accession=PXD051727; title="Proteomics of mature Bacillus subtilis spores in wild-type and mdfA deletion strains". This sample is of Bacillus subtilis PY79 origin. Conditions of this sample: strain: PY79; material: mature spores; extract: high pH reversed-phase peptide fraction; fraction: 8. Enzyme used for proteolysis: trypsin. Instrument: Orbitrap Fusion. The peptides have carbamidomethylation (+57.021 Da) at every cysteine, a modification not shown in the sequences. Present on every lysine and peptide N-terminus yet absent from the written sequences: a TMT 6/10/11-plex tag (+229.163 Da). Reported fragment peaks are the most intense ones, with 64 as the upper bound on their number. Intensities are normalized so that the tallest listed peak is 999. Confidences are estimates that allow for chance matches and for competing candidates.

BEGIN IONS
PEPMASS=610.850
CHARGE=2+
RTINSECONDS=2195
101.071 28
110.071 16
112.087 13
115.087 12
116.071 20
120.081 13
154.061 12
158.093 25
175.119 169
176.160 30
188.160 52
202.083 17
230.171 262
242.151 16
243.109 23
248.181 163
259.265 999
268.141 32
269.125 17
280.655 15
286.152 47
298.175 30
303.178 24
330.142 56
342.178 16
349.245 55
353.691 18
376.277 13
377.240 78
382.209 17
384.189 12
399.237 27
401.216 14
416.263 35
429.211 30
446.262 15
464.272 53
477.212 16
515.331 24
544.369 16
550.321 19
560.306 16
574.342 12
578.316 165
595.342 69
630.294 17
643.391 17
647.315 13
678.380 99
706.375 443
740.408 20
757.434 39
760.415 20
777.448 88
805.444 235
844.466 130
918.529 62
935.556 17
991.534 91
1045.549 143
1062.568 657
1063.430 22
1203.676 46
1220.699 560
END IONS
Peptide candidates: {"FSNQVIQR": "99%"}
Elemental formula: C51[13C]4H90N15[15N]O15
Intensity explained: 52%
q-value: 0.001
Measured neutral mass: 1219.685 Da
Termini: one end was not made by the enzyme
Fragment matches: {"175.119": "y1", "303.178": "y2", "416.263": "y3", "515.331": "y4", "643.391": "y5", "757.434": "y6", "844.466": "y7", "377.240": "b1", "464.272": "b2", "578.316": "b3", "706.375": "b4", "805.444": "b5", "918.529": "b6", "158.093": "y1-NH3", "286.152": "y2-NH3", "399.237": "y3-NH3", "740.408": "y6-NH3", "446.262": "b2-H2O", "560.306": "b3-H2O", "349.245": "a1", "550.321": "a3", "678.380": "a4", "777.448": "a5", "1220.699": "precursor", "330.142": "int(SNQ)", "342.178": "int(NQV)", "429.211": "int(SNQV)", "101.071": "imm. Q", "112.087": "imm. R-NH3", "120.081": "imm. F", "230.171": "whole tag"}